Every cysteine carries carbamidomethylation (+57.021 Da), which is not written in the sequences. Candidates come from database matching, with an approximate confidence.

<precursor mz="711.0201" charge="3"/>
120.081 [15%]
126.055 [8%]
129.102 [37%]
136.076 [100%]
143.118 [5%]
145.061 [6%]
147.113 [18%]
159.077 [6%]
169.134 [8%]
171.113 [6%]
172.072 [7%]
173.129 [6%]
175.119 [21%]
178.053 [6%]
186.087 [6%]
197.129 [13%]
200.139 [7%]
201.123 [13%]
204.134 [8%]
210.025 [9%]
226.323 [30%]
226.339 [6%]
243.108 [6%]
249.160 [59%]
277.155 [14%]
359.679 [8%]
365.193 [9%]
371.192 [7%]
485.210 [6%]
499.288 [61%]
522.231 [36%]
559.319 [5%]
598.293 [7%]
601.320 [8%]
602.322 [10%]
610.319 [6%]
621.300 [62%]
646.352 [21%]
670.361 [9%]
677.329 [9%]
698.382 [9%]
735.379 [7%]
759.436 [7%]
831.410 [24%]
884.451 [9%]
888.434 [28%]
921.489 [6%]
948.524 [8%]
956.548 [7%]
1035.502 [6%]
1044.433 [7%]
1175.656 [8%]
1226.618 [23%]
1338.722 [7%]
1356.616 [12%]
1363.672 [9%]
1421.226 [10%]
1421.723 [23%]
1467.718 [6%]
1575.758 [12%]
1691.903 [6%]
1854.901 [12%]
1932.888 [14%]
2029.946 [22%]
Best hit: LYSGDQEYGGLHIAQPPTGK
Confidence: 0.90
Elemental formula: C95H143N25O31 | Theoretical neutral mass: 2130.0382 Da | Matched intensity: 37% | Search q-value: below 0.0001 | Protein: UBX domain-containing protein 2B (Ubxn2b, P0C627) | Measured neutral mass: 2130.038 Da | Order taken from the database: L1-Y2, S3-E7, G9-L11, H12-I13, A14-Q15, P16-T18
Fragment annotation: y1-18 = 129.102 | imm(Y) = 136.076 | y1 = 147.113 | y2 = 204.134 | a2 = 249.160 | b2 = 277.155 | internal-GGLH = 365.193 | y5 = 499.288 | y6-17 = 610.319 | y7 = 698.382 | y9 = 948.524 | y12 = 1175.656 | y13 = 1338.722 | y18 = 1854.901

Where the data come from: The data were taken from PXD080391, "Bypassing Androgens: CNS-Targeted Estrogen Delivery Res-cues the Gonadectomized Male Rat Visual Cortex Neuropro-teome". The sample was sourced from Rattus norvegicus. Visual cortex homogenized in 8 M urea, reduced, alkylated, trypsin digested, C18 cleanup; nanoLC on PepMap Neo C18 with Orbitrap Exploris 480, positive mode, DDA (90 min gradient) and DIA (60 min, variable 8 m/z windows). Conditions of this sample: strain: Brown Norway; material: visual cortex. Peptides were produced with trypsin as the protease. The instrument was Orbitrap Exploris 480.